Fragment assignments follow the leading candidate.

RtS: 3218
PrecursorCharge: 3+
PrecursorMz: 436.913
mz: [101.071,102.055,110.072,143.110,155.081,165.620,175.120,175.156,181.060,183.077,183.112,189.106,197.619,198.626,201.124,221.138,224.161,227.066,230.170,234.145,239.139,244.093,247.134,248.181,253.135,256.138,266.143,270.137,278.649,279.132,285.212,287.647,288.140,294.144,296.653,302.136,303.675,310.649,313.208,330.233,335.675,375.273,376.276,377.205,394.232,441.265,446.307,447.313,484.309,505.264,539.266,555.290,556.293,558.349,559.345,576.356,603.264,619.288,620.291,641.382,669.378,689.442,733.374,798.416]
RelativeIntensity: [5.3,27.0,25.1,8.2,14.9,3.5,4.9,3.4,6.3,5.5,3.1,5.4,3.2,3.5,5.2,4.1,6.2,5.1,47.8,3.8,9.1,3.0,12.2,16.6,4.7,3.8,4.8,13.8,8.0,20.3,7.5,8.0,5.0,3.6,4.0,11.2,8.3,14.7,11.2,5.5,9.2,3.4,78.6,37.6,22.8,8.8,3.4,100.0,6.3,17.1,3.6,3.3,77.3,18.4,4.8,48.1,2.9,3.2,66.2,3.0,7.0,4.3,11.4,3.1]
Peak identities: y1 at 376.276 | y2 at 447.313 | y2^2 at 224.161 | y3 at 576.356 | y4 at 689.442 | b1 at 377.205 | b2 at 505.264 | b3 at 620.291 | b4 at 733.374 | y3-18 at 558.349 | b2-64 at 441.265 | b3-64 at 556.293 | b3-17 at 603.264 | b4-64 at 669.378 | b5-64 at 798.416 | int QD at 244.093 | imm(Q) at 101.071 | imm(E) at 102.055 | intact tag at 230.170
Best match: [+229.1629]-M[+15.9949]QDLEAK[+229.1629], secure
Modified residues: a TMT 6/10/11-plex tag on the N-terminus, oxidation on M1 and a TMT 6/10/11-plex tag on K7; Chemical formula: C50[13C]8H99N11[15N]2O18S; Calculated mass: 1307.7161 Da; Matched intensity: 63%; Backbone bonds with an ion: 6 of 6; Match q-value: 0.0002

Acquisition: Organism of origin: Bos taurus. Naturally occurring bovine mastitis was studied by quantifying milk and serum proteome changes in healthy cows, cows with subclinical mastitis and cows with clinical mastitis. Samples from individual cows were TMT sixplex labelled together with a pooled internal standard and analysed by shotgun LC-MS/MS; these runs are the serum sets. The sample: material: serum. Proteins were proteolysed with trypsin. The mass spectrometer used for acquisition was Q Exactive.